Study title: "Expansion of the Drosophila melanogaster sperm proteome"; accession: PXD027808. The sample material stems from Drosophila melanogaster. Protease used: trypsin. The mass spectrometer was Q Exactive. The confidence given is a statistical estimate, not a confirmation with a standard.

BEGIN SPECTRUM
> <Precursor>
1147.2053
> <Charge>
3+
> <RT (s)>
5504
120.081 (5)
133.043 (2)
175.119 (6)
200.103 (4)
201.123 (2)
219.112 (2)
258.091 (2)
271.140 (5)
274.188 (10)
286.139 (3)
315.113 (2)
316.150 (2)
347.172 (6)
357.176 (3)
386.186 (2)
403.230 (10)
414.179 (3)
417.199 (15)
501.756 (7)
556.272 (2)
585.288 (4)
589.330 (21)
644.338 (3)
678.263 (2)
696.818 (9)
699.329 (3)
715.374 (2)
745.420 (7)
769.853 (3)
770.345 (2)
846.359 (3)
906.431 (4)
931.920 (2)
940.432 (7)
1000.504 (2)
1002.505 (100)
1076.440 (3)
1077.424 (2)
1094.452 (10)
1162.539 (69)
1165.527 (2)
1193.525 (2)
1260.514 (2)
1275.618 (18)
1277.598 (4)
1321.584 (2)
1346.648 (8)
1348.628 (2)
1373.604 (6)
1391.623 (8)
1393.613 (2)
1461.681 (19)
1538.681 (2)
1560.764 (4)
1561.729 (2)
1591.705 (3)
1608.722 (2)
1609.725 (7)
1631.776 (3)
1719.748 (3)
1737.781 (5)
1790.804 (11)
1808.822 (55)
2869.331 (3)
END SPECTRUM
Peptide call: LSDTPANM(+15.99)M(+15.99)TPSIFAQAAVDALC(+57.02)PC(+57.02)GVSVEVR, 99%
Modified residues: oxidation on M8, oxidation on M9, carbamidomethylation on C23 and carbamidomethylation on C25
Calculated monoisotopic mass: 3438.5928 Da
Mass error: +0.4 ppm
Explained intensity: 89%
Backbone bonds with an ion: 23 of 31
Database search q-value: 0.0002
Protein: Cytosol aminopeptidase (loopin-1, Q7K2S9)
Location: 210-241
Precursor neutral mass: 3438.594 Da
Residues whose order the peaks leave open: L1-S2, P5-A6, M9-T10, P11-I13, P24-C25, G26-V27, S28-V29
Fragment ions: 1002.505 -> y9; 1162.539 -> y10; 1808.822 -> b17; 589.330 -> y5; 1461.681 -> y13; 1275.618 -> y11; 417.199 -> b4; 1790.804 -> b17-H2O; 274.188 -> y2; 403.230 -> y3; 1094.452 -> b10; 1346.648 -> y12; 1391.623 -> b13; 745.420 -> y7; 1609.725 -> b15; 501.756 -> y9 2+; 1373.604 -> b13-H2O; 175.119 -> y1; 347.172 -> internal FAQ; 271.140 -> internal AQA; 1737.781 -> b16; 120.081 -> imm. F; 200.103 -> internal AQ; 585.288 -> b6; 1560.764 -> y14; 644.338 -> internal PSIFAQ; 414.179 -> internal PC(+57.02)GV; 846.359 -> b8; 1631.776 -> y15; 699.329 -> b7; 1076.440 -> b10-H2O; 357.176 -> internal AAVD; 1591.705 -> b15-H2O; 286.139 -> internal TPS; 219.112 -> internal FA; 1260.514 -> b12-H2O; 1077.424 -> b10-NH3; 315.113 -> internal PC(+57.02)G; 678.263 -> internal PANM(+15.99)M(+15.99)T; 1538.681 -> b14; 258.091 -> internal C(+57.02)P; 133.043 -> imm. C(cam); 316.150 -> b3; 201.123 -> b2